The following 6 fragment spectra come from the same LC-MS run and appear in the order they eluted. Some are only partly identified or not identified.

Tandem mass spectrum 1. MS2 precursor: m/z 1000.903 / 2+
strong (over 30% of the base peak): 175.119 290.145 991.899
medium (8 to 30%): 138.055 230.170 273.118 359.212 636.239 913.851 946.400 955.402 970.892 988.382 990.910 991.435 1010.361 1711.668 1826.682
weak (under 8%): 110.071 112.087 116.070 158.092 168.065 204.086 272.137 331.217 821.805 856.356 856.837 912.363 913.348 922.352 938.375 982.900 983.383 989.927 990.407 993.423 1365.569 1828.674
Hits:
  [TMT6plex]-EC[Carbamidomethyl]C[Carbamidomethyl]HGDLLEC[Carbamidomethyl]ADDR with a sodium ion in place of a proton (+21.982 Da) (unlocalised) - 40%
Annotated peaks:
175.119  y1
290.145  y2
991.899  p-H2O++
913.851  b13++
1711.668  b12
230.170  whole tag
1826.682  b13
359.212  b1
988.382  b6
273.118  y2-NH3
636.239  y5
158.092  y1-NH3
331.217  a1
821.805  y13++
112.087  Imm-R-NH3
1365.569  b9
272.137  y2-H2O
110.071  Imm-H

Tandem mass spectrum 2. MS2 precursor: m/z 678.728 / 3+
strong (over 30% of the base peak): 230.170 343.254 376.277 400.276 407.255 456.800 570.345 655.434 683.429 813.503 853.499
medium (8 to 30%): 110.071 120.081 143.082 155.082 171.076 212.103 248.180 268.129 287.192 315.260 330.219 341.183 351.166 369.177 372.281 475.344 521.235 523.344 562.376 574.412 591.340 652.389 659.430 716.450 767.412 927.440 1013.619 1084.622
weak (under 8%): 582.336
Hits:
  [TMT6plex]-GIP[Oxidation]GLP[Oxidation]GPP[Oxidation]GTPGPSVK[TMT6plex] - 70%
Annotated peaks:
230.170  whole tag
683.429  b5
376.277  y1
813.503  y6
400.276  b2
655.434  a5
853.499  b7
570.345  b4
407.255  y6++
171.076  int. P[Oxidation]G
475.344  y2
716.450  y5
330.219  y4++
659.430  y4
591.340  y10++
372.281  a2
562.376  y3
287.192  b1
369.177  int. PP[Oxidation]GT
155.082  int. GP
341.183  int. GLP[Oxidation]G
268.129  int. P[Oxidation]GP
1084.622  y9
143.082  int. P[Oxidation]G-CO
582.336  y10-H2O++

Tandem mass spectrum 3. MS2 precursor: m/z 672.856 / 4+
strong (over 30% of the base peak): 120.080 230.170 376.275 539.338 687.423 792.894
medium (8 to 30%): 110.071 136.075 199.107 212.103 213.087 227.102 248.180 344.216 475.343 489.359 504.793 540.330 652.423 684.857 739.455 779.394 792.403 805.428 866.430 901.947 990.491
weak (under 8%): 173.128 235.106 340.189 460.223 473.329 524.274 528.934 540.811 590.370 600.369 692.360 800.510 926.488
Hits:
  [TMT6plex]-RVDGHTLASSN[Deamidated]TDFAFSLYK[TMT6plex] - 90%
Annotated peaks:
120.080  Imm-F
376.275  y1
539.338  y2
792.894  b13++
230.170  whole tag
136.075  Imm-Y
684.857  b11++
739.455  y4
110.071  Imm-H
652.423  y3
866.430  b14++
504.793  b7++
901.947  b15++
600.369  b3
528.934  b13+++
235.106  int. FS

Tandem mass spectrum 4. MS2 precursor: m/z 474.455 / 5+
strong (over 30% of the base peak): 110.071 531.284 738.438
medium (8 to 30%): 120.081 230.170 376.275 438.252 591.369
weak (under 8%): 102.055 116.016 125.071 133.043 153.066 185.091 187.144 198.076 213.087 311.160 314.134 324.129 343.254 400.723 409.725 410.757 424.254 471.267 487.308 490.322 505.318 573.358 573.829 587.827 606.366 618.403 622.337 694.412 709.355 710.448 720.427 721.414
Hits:
  [TMT6plex]-LFTFHADIC[Carbamidomethyl]TLPDTEK[TMT6plex] via the M+2 peak - 99%
Annotated peaks:
110.071  Imm-H
531.284  b7++
738.438  b4
376.275  y1
591.369  b3
230.170  whole tag
120.081  Imm-F
438.252  b5++
505.318  y2
213.087  int. PD
720.427  b4-H2O
710.448  a4
102.055  Imm-E
490.322  b2
343.254  b1
573.358  b3-H2O
133.043  Imm-C(cam)
587.827  b8++
487.308  y2-H2O
185.091  int. PD-CO
409.725  y5++
400.723  y5-H2O++
324.129  int. HAD
606.366  y3
314.134  int. PDT
709.355  b10-H2O++

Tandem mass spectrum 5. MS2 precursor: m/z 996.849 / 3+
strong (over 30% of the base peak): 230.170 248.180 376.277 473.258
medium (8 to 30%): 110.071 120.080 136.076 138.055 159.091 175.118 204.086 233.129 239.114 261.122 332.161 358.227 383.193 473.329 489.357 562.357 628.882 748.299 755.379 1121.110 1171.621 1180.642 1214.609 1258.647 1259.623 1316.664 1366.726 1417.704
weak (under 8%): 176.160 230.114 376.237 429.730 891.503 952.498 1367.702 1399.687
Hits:
  [TMT6plex]-QN[Deamidated]C[Carbamidomethyl]DQFEK[TMT6plex]LGEYGFQNALIVR - 80%
Annotated peaks:
230.170  whole tag
473.258  b2
175.118  y1
136.076  Imm-Y
120.080  Imm-F
358.227  b1
1258.647  y19++
1366.726  y12
748.299  b4
1121.110  y17++
755.379  b8++
1180.642  y10

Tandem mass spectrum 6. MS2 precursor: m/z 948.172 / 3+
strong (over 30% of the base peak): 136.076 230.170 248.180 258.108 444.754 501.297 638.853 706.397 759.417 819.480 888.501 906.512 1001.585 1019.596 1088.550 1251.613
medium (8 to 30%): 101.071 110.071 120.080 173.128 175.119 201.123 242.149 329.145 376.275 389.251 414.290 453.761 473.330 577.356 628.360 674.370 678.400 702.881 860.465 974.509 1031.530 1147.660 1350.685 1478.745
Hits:
  [TMT6plex]-LAYEISLQEAGAVYGGNTPAAM[Oxidation]LTR via the M+1 peak - 75%
  [TMT6plex]-LAYEISLQEAGAVYGGNTP[Oxidation]AAMLTR via the M+1 peak - 10%
Same sequence; the site is what is uncertain.
Annotated peaks under the best match:
819.480  b5
906.512  b6
706.397  b4
136.076  Imm-Y
258.108  int. EAG
888.501  b6-H2O
1019.596  b7
230.170  whole tag
1001.585  b7-H2O
175.119  y1
101.071  Imm-Q
1147.660  b8
577.356  b3
329.145  int. QEA
414.290  b2
678.400  a4
389.251  y3

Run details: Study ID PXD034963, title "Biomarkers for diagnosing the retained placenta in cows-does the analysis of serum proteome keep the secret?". The origin of the sample is Bos taurus. Sample conditions: material: serum; time: 12-24 h after calving; mixed groups: retained placenta and physiologic puerperium samples plus pooled internal standard. The proteins had been digested by trypsin. Spectra were acquired on Q Exactive.